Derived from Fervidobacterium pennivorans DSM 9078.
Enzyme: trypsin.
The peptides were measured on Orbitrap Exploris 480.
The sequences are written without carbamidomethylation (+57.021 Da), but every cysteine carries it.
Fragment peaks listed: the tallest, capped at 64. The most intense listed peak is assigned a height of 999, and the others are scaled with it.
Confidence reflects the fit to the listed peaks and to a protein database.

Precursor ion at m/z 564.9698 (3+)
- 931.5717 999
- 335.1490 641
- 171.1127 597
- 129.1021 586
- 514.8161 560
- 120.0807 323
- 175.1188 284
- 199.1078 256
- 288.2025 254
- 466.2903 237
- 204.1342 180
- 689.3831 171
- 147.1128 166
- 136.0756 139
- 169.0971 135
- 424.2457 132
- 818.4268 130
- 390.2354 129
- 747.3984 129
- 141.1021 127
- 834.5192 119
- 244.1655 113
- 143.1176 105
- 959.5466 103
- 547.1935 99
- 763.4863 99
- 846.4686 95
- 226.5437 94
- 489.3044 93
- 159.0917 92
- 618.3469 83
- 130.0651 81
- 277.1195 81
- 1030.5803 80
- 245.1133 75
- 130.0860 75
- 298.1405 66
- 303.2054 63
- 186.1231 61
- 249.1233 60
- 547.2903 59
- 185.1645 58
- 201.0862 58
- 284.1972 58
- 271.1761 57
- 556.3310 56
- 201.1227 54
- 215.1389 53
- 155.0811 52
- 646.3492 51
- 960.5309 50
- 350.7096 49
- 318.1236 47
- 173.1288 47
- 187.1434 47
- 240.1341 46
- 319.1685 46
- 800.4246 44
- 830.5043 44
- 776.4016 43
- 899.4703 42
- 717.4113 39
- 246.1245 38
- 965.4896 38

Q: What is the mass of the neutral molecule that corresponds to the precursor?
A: 1691.888 Da, calculated as (m/z − 1.00728) × 3.

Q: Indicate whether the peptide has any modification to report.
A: No modifications to list.

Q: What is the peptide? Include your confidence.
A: VKKGEWFEAEVSVGK 99%

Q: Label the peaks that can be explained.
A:
147.11 y1
204.13 y2
303.21 y3
390.24 y4
489.30 y5
618.35 y6
689.38 y7
818.43 y8
965.49 y9
129.10 y1-18
130.09 y1-17
186.12 y2-18
120.08 imm(F)
159.09 imm(W)

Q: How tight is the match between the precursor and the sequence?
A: The calculated m/z is 564.9700, so the error is -0.4 ppm.

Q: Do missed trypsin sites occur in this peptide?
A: n = 2; after K2 and K3.

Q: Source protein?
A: Desulfoferrodoxin ferrous iron-binding domain protein (Ferpe_0521, H9UAW6), residues 26 to 40.